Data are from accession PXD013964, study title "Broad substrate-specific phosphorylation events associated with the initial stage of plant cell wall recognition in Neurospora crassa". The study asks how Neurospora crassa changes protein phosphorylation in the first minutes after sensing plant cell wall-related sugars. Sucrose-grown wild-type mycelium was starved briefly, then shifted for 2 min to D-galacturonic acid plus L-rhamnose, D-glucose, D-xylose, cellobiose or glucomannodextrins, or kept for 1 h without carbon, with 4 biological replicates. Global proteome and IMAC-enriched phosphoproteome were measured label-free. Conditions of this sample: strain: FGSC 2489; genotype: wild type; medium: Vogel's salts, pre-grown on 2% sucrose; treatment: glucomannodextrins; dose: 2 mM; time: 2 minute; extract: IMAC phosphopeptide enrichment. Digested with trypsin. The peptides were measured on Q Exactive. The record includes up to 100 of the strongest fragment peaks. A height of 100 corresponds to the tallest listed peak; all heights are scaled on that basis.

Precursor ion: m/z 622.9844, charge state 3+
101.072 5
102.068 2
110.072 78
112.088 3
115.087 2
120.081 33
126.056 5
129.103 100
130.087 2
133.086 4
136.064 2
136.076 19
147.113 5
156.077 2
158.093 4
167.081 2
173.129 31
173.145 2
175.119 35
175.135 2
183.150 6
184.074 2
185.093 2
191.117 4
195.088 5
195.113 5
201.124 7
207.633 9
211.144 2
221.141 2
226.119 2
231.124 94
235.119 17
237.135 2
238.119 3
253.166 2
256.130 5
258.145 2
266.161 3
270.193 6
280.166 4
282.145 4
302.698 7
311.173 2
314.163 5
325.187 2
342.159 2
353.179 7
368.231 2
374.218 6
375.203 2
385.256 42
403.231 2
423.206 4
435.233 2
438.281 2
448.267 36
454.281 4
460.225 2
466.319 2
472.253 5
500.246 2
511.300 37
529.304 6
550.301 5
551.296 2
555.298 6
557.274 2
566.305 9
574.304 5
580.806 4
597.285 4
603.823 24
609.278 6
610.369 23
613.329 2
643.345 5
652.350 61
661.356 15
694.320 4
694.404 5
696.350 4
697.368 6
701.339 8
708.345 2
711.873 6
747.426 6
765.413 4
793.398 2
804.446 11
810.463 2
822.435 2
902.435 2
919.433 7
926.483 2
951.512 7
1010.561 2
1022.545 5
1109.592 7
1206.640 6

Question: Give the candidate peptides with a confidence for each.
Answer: SIKHPPSAFGHVGS(ph)PLR
Probability: 0.99

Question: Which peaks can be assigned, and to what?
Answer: immonium H at 110.07 | immonium R-NH3 at 112.09 | immonium F at 120.08 | y1-NH3+ at 158.09 | int(PS-H2O) at 167.08 | a2+ at 173.13 | y1+ at 175.12 | int(PL-CO) at 183.15 | int(PS) at 185.09 | int(GH) at 195.09 | int(PP) at 195.11 | b2+ at 201.12 | int(PL) at 211.14 | int(HP) at 235.12 | int(HV) at 237.14 | int(PSA-H2O) at 238.12 | int(PSA) at 256.13 | int(KH) at 266.16 | y2-H2O+ at 270.19 | int(PPS) at 282.15 | int(FGH) at 342.16 | y3-NH3+ at 368.23 | y3+ at 385.26 | y7++ at 423.21 | b4-H2O+ at 448.27 | y4-H3PO4+ at 454.28 | y5-H3PO4+ at 511.30 | y11-H3PO4++ at 555.30 | int(PPSAFG) at 557.27 | y12-H3PO4++ at 603.82 | y5+ at 609.28 | y6-H3PO4+ at 610.37 | y13-H3PO4++ at 652.35 | y13++ at 701.34 | y6+ at 708.35 | b7+ at 747.43 | y8-H3PO4+ at 804.45 | y8+ at 902.44 | y9-H3PO4+ at 951.51 | b10+ at 1022.55 | y11-H3PO4+ at 1109.59 | y12-H3PO4+ at 1206.64

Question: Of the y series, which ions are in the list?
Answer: y1, y3, y5, y6, y7, y8 and y13.

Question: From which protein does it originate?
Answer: Spindle poison sensitivity protein Scp3 (NCU05007, Q7RWD0), residues 459 to 475.